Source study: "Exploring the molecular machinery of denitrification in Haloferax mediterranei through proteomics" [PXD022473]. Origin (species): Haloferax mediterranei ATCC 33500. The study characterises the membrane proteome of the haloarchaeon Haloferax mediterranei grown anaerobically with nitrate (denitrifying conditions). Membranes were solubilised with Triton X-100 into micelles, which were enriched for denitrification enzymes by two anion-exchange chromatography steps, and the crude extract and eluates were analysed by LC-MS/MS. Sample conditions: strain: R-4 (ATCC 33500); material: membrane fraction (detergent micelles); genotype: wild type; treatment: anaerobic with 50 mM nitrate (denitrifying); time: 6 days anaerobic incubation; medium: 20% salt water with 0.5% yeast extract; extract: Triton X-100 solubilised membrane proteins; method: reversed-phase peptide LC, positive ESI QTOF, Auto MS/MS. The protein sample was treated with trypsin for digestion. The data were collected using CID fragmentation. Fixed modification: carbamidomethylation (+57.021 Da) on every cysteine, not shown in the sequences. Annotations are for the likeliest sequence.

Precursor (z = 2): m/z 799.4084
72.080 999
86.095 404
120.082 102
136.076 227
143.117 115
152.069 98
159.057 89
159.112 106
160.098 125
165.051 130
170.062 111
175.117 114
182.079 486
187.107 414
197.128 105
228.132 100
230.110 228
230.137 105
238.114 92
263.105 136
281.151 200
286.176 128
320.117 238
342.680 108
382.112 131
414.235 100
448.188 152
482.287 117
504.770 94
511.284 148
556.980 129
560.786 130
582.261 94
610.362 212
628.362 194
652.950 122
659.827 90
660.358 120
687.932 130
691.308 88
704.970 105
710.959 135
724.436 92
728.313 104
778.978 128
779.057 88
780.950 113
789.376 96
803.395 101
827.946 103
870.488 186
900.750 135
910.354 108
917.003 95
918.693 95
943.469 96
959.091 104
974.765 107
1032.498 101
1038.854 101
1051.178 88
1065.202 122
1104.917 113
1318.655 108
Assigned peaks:
imm. V 72.080
imm. L/I 86.095
imm. F 120.082
imm. Y 136.076
a2 159.112
y1 182.079
b2 187.107
internal VQ 228.132
y2 281.151
b3 286.176
b4 414.235
y5-18 582.261
b6-18 610.362
b6 628.362
b7-17 724.436
y6 728.313
b8 870.488
Rank 1: SVVQTLLEQGFDVY
Posterior probability: 99%
Next best: -
Mods: none
Molecular formula: C73H112N16O24
Precursor mass error: -0.8 ppm
Matched intensity: 43%
Backbone bonds with an ion: 7 of 13
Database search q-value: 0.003
Organism: Haloferax mediterranei